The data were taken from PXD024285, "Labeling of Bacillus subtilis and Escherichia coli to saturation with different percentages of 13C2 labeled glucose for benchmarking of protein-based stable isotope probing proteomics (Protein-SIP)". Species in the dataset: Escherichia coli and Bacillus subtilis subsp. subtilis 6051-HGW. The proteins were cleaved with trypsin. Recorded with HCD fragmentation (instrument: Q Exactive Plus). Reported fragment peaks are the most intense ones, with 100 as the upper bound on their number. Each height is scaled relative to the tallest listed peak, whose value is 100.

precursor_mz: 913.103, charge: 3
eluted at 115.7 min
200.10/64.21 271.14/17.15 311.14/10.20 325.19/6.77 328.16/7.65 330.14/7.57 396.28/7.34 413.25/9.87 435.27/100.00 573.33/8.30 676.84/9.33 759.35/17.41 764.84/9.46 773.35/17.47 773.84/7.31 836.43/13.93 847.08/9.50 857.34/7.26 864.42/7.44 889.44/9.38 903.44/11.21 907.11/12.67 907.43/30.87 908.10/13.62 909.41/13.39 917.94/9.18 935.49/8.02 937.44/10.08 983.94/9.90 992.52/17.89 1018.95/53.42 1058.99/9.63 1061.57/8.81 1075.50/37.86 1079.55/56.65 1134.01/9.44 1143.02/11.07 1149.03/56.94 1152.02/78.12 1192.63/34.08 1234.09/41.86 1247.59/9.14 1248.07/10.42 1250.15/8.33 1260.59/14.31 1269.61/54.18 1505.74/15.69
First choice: AQAGLFLAMQYPSEISGVTNADFLR with a calcium ion in place of two protons (+37.947 Da) (unlocalised) 90%
Fragment annotation: 200.10 -> b2, 271.14 -> b3, 311.14 -> b4-NH3, 328.16 -> b4, 435.27 -> y3, 836.43 -> y7, 907.11 -> prec-H2O^3, 907.43 -> prec-NH3^3, 909.41 -> y16-NH3^2, 935.49 -> y8, 992.52 -> y9, 1018.95 -> y18^2, 1075.50 -> y19^2, 1079.55 -> y10, 1149.03 -> y20^2, 1192.63 -> y11, 1234.09 -> y22^2, 1260.59 -> y23-H2O^2, 1269.61 -> y23^2